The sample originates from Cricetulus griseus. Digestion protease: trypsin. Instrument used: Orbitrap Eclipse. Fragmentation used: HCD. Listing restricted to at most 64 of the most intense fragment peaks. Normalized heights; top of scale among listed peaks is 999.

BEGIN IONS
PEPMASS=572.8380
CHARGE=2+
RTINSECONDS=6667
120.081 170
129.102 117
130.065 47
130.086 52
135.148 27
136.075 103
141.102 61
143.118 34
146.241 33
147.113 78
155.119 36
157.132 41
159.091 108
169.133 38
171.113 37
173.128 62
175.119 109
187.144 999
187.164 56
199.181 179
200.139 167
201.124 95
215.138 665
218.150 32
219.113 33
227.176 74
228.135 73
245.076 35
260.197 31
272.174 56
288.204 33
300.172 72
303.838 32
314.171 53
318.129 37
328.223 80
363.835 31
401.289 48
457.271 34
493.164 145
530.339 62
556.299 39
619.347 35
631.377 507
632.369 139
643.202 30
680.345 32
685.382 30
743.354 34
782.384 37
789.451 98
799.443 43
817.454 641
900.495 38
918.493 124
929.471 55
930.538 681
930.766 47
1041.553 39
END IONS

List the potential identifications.
  TLLWTELIR - high, 99%

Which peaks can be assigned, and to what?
{"187.144": "a2+", "930.538": "y7+", "215.138": "b2+", "817.454": "y6+", "631.377": "y5+", "199.181": "int LL-CO", "175.119": "y1+", "159.091": "immonium W", "328.223": "b3+", "227.176": "int LL", "300.172": "int LW", "272.174": "int LW-CO", "401.289": "y3+", "799.443": "y6-H2O+", "288.204": "y2+"}